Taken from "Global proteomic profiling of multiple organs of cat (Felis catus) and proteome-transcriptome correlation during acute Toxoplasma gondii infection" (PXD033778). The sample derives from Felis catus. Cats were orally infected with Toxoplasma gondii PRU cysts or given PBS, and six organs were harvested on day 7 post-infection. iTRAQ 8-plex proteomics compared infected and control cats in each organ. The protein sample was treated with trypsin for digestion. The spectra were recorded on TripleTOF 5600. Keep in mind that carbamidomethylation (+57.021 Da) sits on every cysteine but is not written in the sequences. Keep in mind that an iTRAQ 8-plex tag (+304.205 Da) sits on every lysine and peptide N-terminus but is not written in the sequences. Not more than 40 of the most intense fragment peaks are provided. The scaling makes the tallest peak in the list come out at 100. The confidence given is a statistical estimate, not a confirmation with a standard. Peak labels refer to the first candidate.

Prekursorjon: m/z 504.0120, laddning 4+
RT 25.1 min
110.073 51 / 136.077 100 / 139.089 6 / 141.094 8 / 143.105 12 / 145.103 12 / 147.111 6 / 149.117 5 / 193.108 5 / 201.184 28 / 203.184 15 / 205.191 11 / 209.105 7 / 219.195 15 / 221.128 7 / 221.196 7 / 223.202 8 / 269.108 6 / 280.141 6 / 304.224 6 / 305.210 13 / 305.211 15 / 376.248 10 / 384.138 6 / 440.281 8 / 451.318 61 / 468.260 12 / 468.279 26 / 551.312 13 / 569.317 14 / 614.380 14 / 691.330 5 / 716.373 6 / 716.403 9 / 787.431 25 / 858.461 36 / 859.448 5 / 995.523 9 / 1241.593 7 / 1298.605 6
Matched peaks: 451.318 = y1+, 614.380 = y2+, 468.279 = b1+, 569.317 = b2+, 716.403 = b3+, 787.431 = b4+, 858.461 = b5+, 995.523 = b6+, 1241.593 = b8+, 1298.605 = b9+, 551.312 = b2-H2O+, 691.330 = b10-H2O++, 440.281 = a1+, 269.108 = int. HM, 280.141 = int. AAH, 110.073 = imm(H), 136.077 = imm(Y), 305.211 = cleaved tag
Call: YTFAAHMDGTYK - very high
Chemical formula: C78[13C]14H137N21[15N]2O25S | Precursor error: -4.9 ppm | Intensity explained: 66% | Bond coverage: 10 of 11 | Protein match: GOLD domain-containing protein (TMED2, A0ABI7ZMR5) | Residues: 80-91 | Neutral mass: 2012.019 Da | Residues the ladder does not order: M7-D8